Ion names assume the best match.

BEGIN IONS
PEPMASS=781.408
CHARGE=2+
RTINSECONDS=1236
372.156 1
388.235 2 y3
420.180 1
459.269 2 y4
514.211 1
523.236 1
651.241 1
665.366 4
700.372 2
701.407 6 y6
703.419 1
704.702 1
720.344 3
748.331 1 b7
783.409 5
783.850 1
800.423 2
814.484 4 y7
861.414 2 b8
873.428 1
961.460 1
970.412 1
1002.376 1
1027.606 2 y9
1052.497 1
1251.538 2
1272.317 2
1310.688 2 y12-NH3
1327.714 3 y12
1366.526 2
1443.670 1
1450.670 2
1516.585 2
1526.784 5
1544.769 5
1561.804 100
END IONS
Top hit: YAGQDNVLGK[+57.0215]ANVR
Match confidence: toss-up, 40%
Competing matches: none of these (toss-up, 60%)

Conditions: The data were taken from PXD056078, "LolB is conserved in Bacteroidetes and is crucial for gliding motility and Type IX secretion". Material from Flavobacterium johnsoniae was analysed. Digestion of the proteins employed trypsin. MS instrument: timsTOF Pro.